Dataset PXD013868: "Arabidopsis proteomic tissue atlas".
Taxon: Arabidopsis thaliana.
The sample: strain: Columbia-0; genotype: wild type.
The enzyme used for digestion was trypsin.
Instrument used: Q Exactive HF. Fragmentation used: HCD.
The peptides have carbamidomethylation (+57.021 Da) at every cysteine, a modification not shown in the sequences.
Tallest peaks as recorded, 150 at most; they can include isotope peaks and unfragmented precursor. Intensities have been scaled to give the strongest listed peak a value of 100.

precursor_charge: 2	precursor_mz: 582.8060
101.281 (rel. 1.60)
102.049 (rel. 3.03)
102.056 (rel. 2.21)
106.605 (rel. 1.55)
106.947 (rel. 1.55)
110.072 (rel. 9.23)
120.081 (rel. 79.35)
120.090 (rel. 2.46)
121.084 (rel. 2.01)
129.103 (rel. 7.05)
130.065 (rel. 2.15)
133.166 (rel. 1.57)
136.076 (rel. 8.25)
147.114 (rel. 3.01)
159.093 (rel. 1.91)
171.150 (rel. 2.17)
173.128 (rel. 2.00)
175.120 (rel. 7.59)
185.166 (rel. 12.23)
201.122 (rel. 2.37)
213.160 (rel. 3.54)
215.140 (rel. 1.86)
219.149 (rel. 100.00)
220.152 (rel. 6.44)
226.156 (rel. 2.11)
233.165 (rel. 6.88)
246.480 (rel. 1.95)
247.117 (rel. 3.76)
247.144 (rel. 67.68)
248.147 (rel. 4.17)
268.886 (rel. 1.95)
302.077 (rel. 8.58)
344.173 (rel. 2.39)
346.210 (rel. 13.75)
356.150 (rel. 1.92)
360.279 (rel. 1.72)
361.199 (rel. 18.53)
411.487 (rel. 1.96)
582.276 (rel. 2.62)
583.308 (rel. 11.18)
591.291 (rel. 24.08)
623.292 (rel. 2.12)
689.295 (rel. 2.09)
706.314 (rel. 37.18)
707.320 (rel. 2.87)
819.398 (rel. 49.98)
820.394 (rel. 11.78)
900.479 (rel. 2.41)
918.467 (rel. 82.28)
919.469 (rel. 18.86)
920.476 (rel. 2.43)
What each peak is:
102.06,immonium E
120.08,immonium F
121.08,immonium F iso1
159.09,immonium W
175.12,y1
185.17,internal-VL-CO
213.16,internal-VL
219.15,a2
220.15,a2 iso1
247.14,b2
248.15,b2 iso1
344.17,y2-NH3
346.21,b3
361.20,y2
591.29,y4
689.30,y5-NH3
706.31,y5
707.32,y5 iso1
819.40,y6
820.39,y6 iso1
918.47,y7
919.47,y7 iso1
920.48,y7 iso2
First choice: FVVLDTEWR, 99%
Chemical formula: C55H81N13O15
Monoisotopic mass: 1163.5975 Da
Share of listed intensity explained: 85%
Backbone bonds with an ion: 6 of 8
Measured neutral mass: 1163.597 Da
Stretches of unproven order: F1-V2, T6-E7